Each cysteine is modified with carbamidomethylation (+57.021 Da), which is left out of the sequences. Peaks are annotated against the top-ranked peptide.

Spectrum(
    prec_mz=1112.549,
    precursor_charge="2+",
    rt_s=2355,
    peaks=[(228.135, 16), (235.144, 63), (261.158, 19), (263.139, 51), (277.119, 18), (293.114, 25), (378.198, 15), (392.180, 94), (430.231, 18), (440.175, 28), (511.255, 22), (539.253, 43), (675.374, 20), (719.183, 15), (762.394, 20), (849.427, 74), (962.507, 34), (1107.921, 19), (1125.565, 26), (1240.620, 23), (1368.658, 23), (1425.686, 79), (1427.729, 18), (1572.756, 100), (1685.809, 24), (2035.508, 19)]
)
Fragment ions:
y7 675.374
y8 762.394
y9 849.427
y10 962.507
y11 1125.565
y13 1368.658
y14 1425.686
y15 1572.756
y16 1685.809
b2 263.139
b3 392.180
b4 539.253
y4-H2O 430.231
a2 235.144
a4 511.255
internal GGL 228.135
internal FI 261.158
internal EF 277.119
internal YE 293.114
Suggested sequence: VYEFIFGENYISSGGLEATK (0.99)
Formula: C103H150N22O33
Calculated mass: 2223.0736 Da
Intensity explained: 85%
Neutral mass: 2223.083 Da
Order taken from the database: V1-Y2, E8-N9, G14-K20

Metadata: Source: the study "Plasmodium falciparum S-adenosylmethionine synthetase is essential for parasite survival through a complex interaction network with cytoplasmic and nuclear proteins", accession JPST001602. Sample conditions: organism: Plasmodium falciparum; strain: NF54; extract: streptavidin pull-down of biotinylated proteins; method: nanoLC-MS/MS Orbitrap Exploris 480 DDA positive mode. Protease for the digest: trypsin. The data were collected using HCD fragmentation.